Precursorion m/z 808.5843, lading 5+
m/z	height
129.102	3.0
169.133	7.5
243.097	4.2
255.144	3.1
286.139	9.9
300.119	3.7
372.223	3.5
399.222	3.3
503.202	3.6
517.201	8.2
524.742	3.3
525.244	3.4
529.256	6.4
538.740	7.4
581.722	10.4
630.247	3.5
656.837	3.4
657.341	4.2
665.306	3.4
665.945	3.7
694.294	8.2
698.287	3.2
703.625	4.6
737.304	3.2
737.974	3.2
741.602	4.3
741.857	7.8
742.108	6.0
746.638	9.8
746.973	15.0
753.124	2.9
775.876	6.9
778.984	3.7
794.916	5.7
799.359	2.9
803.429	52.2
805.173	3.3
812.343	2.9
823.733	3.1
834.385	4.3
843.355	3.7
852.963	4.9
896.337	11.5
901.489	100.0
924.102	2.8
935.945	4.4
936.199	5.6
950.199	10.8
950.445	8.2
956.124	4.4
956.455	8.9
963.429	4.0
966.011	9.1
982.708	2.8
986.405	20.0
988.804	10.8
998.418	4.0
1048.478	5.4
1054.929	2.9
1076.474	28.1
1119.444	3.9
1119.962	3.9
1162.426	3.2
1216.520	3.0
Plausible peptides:
#1 (+42.01)-AEGPEEARGHPPGQDDGGGDHEPVPSLRGPPTTAVPC(+57.02)PR (confidence 90%)
Precursor mass error: +4.4 ppm; Matched intensity: 60%; Backbone bonds with an ion: 12 of 38; Order not shown by the fragments: A1-E2, P4-H10, P12-D15, G17-D20, P25-V35, P36-R39
Marked peaks:
y4 529.256
y15 2+ 803.429
y16 2+ 852.963
y17 2+ 901.489
y18 2+ 966.011
y24 3+ 823.733
y28 3+ 956.124
b2 243.097
b3 300.119
b10 1076.474
b10 2+ 538.740
b16 2+ 843.355
b20 2+ 986.405
b21 2+ 1054.929
b21 3+ 703.625
b22 3+ 746.638
b23 3+ 778.984
y2-NH3 255.144
y15-NH3 2+ 794.916
a10 1048.478
prec-NH3 5+ 805.173
b22 3+ M+1 746.973
y28 3+ M+1 956.455

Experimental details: The specimen is from Homo sapiens. Conditions of this sample: clinical group: histologically normal; time: fetal; material: testis; extract: basic reversed-phase peptide fractionation; method: basic reversed-phase fractionation, LTQ Orbitrap Elite; fraction: 23. Proteins were proteolysed with trypsin. Acquired with HCD fragmentation.